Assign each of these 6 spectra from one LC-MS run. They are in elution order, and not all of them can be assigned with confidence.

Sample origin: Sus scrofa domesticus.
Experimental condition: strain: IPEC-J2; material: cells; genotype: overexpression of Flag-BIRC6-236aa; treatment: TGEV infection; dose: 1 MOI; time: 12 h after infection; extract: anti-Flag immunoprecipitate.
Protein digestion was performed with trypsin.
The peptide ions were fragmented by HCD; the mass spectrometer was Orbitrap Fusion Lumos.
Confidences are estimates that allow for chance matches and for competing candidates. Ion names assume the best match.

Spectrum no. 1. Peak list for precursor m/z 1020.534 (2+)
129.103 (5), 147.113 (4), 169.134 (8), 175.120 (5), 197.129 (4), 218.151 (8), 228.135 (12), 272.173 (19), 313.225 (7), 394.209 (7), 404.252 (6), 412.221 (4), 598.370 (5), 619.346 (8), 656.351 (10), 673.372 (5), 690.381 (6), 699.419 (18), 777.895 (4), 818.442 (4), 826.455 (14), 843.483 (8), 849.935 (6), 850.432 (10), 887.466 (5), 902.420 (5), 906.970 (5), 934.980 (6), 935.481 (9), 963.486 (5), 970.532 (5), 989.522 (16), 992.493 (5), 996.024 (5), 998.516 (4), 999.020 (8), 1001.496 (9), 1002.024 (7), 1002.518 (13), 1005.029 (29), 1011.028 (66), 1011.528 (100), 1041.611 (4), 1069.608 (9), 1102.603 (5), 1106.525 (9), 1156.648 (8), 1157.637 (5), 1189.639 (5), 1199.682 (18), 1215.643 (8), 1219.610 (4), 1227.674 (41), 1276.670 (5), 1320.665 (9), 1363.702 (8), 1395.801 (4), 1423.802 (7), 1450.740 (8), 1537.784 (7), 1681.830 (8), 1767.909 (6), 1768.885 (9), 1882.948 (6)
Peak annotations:
* 175.120 = y1
* 272.173 = y2
* 673.372 = y6
* 843.483 = y8
* 777.895 = y15++
* 849.935 = y17++
* 934.980 = y19++
* 963.486 = y20++
* 228.135 = b3
* 1767.909 = b19
* 656.351 = y6-NH3
* 826.455 = y8-NH3
* 989.522 = y9-NH3
* 1102.603 = y10-NH3
* 1189.639 = y11-NH3
* 1276.670 = y12-NH3
* 1363.702 = y13-NH3
* 1450.740 = y14-NH3
* 1537.784 = y15-NH3
* 1681.830 = y17-NH3
* 902.420 = b11-H2O
* 1011.028 = precursor-H2O++
* 1011.528 = precursor-NH3++
* 850.432 = y17++ 13C
* 935.481 = y19++ 13C
ID: LGGLGSSSSSSLYGLSASRPR as its M+1 isotope
Assignment confidence: probable
Competing matches: none in contention

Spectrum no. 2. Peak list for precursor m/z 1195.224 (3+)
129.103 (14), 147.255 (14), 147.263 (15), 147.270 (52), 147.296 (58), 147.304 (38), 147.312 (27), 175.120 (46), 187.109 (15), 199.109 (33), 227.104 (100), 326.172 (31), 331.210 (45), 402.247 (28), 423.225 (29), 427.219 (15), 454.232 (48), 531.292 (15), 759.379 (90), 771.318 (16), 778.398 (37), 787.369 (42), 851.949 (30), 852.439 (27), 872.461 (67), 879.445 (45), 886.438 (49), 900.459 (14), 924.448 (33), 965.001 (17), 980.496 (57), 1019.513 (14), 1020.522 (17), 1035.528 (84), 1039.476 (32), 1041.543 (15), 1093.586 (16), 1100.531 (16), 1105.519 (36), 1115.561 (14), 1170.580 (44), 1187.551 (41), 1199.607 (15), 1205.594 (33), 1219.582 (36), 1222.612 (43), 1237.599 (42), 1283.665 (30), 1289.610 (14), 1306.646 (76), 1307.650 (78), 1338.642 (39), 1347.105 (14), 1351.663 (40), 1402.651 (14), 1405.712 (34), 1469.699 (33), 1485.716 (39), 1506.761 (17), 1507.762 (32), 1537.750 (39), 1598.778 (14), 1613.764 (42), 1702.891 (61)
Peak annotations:
* 778.398 = y8
* 879.445 = y9
* 980.496 = y10
* 1093.586 = y11
* 1222.612 = y12
* 1351.663 = y13
* 1537.750 = y14
* 1041.543 = b9
* 1170.580 = b10
* 1283.665 = b11
* 129.103 = y1-H2O
* 1205.594 = y12-NH3
ID: GLIDHQTYLELSEQEC(cam)EWEEITTSSSDGVVK as its M+1 isotope
Assignment confidence: probable
Competing matches: none in contention

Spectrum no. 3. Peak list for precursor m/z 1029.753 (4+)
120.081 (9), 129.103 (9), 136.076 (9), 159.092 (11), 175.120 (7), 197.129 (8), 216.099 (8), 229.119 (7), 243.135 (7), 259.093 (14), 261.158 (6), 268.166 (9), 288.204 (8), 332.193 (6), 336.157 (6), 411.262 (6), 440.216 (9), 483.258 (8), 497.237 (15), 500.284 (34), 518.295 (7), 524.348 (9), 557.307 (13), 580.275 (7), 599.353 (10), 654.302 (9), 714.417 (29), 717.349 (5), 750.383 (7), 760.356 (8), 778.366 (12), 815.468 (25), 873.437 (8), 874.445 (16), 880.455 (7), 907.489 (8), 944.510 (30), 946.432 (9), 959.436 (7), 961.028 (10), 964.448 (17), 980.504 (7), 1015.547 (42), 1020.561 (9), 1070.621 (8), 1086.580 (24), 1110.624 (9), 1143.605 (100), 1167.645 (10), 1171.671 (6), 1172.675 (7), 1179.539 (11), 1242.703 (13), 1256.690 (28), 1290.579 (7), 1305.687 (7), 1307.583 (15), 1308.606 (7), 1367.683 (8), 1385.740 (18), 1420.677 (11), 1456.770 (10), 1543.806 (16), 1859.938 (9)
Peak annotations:
* 175.120 = y1
* 288.204 = y2
* 518.295 = y4
* 259.093 = b2
* 778.366 = b6
* 964.448 = b7
* 1179.539 = b9
* 654.302 = b10++
* 1420.677 = b11
* 500.284 = y4-H2O
* 714.417 = y6-H2O
* 760.356 = b6-H2O
* 946.432 = b7-H2O
* 1290.579 = b10-NH3
* 136.076 = Imm-Y
* 159.092 = Imm-W
ID: EELDKYWSQQIEESTSVVTSQSAEIGAAEM(cam)TLTELR
Assignment confidence: outside chance
Competing matches: EELDKYWSQQIEESTSVVTSQSAEIGAAE(cam)MTLTELR, outside chance; EELDKYWSQQIE(cam)ESTSVVTSQSAEIGAAEMTLTELR, outside chance; EELDKYWSQQIEE(cam)STSVVTSQSAEIGAAEMTLTELR, outside chance

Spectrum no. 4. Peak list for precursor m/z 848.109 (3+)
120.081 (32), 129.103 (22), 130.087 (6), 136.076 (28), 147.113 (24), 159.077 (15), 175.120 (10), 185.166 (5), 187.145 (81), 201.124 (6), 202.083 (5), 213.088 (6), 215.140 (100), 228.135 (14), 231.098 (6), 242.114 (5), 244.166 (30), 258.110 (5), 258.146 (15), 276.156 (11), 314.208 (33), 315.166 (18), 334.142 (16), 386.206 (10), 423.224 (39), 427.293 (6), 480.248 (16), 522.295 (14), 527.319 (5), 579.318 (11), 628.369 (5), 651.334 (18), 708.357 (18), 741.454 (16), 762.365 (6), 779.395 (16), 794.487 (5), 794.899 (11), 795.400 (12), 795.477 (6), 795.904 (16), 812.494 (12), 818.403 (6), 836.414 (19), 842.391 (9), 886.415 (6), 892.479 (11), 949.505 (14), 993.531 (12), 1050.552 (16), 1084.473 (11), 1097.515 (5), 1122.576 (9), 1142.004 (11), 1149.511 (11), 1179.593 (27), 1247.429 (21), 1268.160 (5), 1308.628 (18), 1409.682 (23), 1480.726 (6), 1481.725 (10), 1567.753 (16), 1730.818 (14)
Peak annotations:
* 147.113 = y1
* 276.156 = y2
* 423.224 = y3
* 522.295 = y4
* 651.334 = y5
* 779.395 = y6
* 892.479 = y7
* 993.531 = y8
* 1179.593 = y9
* 1308.628 = y10
* 1409.682 = y11
* 1480.726 = y12
* 1567.753 = y13
* 1730.818 = y14
* 215.140 = b2
* 314.208 = b3
* 427.293 = b4
* 628.369 = b6
* 741.454 = b7
* 812.494 = b8
* 129.103 = y1-H2O
* 130.087 = y1-NH3
* 258.146 = y2-H2O
* 762.365 = y6-NH3
* 794.487 = b8-H2O
* 187.145 = a2
* 159.077 = int SA
* 201.124 = int LS
* 202.083 = int SN
* 213.088 = int TE-H2O
* 228.135 = int NL
* 231.098 = int TE
* 258.110 = int QE
* 315.166 = int LSN
* 386.206 = int SNLA
* 120.081 = Imm-F
* 136.076 = Imm-Y
* 1481.725 = y12 13C
ID: TLVLSNLAYSATEE(cam)TLQEVFEK
Assignment confidence: outside chance
Competing matches: TLVLSNLAYSATEETLQE(cam)VFEK, outside chance; TLVLSNLAYSATE(cam)ETLQEVFEK, outside chance

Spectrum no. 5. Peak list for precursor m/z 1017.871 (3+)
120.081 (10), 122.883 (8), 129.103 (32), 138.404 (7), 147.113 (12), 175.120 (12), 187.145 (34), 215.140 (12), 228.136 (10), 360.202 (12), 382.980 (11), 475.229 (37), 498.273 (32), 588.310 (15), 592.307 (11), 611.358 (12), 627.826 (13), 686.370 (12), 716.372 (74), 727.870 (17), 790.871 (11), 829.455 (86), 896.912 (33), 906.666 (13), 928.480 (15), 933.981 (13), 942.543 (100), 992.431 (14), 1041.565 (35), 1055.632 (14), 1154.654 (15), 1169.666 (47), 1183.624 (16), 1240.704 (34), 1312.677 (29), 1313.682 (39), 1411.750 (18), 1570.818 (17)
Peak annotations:
* 147.113 = y1
* 498.273 = y4
* 611.358 = y5
* 1312.677 = y12
* 1411.750 = y13
* 1183.624 = b13
* 592.307 = b13++
* 627.826 = b14++
* 727.870 = b16++
* 933.981 = b20++
* 129.103 = y1-H2O
* 120.081 = Imm-F
* 1313.682 = y12 13C
ID: RTGPAATTLADGAAAEALVESSEVAVIGFFK as its M+2 isotope
Assignment confidence: probable
Competing matches: none in contention

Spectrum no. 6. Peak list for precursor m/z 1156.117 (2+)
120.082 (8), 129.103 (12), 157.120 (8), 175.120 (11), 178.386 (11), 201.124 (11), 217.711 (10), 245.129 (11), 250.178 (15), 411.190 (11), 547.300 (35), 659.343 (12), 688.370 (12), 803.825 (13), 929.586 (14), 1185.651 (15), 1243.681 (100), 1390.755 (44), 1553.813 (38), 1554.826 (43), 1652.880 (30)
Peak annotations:
* 175.120 = y1
* 1243.681 = y11
* 1390.755 = y12
* 1553.813 = y13
* 1652.880 = y14
* 659.343 = b6
* 201.124 = int SI
* 245.129 = int PF
* 120.082 = Imm-F
* 1554.826 = y13 13C
ID: DVPFSIVYFPLFANLDQLGR
Assignment confidence: uncertain
Competing matches: DVPFSIVYFPLFANLNELGR, outside chance